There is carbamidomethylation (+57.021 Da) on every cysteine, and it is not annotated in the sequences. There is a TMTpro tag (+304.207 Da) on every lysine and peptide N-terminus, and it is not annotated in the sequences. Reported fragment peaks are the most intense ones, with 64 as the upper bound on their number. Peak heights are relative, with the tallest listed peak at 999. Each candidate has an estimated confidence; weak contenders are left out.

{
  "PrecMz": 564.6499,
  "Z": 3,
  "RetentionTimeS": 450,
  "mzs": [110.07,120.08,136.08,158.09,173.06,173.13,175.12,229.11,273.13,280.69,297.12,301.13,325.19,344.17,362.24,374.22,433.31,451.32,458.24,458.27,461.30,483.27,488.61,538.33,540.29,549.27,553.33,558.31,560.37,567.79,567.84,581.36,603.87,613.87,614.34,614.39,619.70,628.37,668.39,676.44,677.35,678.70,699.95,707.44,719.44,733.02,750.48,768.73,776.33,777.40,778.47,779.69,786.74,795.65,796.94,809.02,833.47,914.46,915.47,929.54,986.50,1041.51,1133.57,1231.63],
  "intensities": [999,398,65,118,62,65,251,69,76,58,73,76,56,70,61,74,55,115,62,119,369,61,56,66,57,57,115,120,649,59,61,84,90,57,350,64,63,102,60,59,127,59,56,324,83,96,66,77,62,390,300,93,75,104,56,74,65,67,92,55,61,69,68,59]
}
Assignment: GVVFAHYGPVWR (99%)
Mods: only the fixed ones
Formula: C76[13C]7H119N19[15N]2O17
Calculated mass: 1690.9268 Da
Precursor mass error: +0.6 ppm
Share of listed intensity explained: 61%
Bonds covered: 8 of 11
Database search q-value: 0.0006
From protein: Cytochrome P450 2U1 (CYP2U1, Q7Z449)
Protein positions: 164-175
Measured neutral mass: 1690.928 Da
Stretches of unproven order: G8-W11
Labelled peaks:
110.07,immonium H
560.37,b3
120.08,immonium F
777.40,y6
461.30,b2
614.34,y5
707.44,b4
778.47,b5
175.12,y1
458.27,b6(2+)
158.09,y1-NH3
301.13,internal HY
273.13,internal HY-CO
344.17,y2-NH3
914.46,y7
750.48,a5
136.08,immonium Y
362.24,b1
1231.63,y10
540.29,y4-NH3
433.31,a2

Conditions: In terms of species, the sample is from Homo sapiens. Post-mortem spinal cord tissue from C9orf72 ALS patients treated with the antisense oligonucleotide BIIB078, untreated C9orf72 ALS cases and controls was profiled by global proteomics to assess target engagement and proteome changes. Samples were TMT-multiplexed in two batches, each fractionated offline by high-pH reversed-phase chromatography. Sample conditions: run type: fraction series; material: spinal cord tissue; extract: high-pH reversed-phase peptide fraction; fraction: 24. The proteins were cleaved with trypsin. MS instrument: Orbitrap Astral | fragmentation: HCD.